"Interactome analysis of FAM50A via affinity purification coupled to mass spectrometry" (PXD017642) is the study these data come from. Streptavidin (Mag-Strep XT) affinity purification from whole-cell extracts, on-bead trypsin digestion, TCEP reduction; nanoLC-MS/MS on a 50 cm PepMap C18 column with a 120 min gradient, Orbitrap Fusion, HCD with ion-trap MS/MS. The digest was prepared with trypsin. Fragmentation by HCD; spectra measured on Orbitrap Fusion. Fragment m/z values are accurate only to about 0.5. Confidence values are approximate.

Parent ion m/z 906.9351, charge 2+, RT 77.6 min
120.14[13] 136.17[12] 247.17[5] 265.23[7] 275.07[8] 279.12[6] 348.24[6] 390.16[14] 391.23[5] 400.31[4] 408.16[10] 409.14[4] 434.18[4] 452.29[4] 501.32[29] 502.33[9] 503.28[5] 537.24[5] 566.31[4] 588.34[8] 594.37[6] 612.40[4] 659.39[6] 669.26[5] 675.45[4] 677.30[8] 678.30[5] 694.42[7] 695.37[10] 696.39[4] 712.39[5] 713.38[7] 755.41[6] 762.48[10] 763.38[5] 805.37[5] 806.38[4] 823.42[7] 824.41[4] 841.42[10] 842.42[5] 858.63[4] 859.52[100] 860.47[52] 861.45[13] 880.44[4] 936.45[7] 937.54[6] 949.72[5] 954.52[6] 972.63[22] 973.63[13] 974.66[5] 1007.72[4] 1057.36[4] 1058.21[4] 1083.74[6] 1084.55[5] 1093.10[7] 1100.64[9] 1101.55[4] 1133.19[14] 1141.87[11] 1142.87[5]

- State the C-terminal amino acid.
  Lysine [K].

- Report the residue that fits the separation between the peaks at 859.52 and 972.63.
  A gap of 113.11 fits leucine or isoleucine (L/I), residue mass 113.08.

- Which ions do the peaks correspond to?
  501.32 = y5 | 588.34 = y6 | 675.45 = y7 | 762.48 = y8 | 859.52 = y9 | 972.63 = y10 | 1100.64 = y11 | 408.16 = b3 | 612.40 = b5 | 713.38 = b6 | 841.42 = b7 | 954.52 = b8 | 275.07 = b2-18 | 390.16 = b3-18 | 537.24 = b4-18 | 594.37 = b5-18 | 695.37 = b6-18 | 823.42 = b7-18 | 936.45 = b8-18 | 265.23 = a2 | 120.14 = Imm-F | 136.17 = Imm-Y | 391.23 = b3-18 iso1 | 502.33 = y5 iso1 | 696.39 = b6-18 iso1 | 763.38 = y8 iso1 | 842.42 = b7 iso1 | 860.47 = y9 iso1 | 973.63 = y10 iso1 | 1101.55 = y11 iso1

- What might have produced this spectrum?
  EYDFGTQLPSSSPGSLK
Confidence: firm

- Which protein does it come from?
  E3 ubiquitin-protein ligase RNF220 (RNF220, Q5VTB9), residues 162 to 178.

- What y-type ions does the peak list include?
  y5, y6, y7, y8, y9, y10 and y11.

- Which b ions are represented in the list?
  b3, b5, b6, b7 and b8.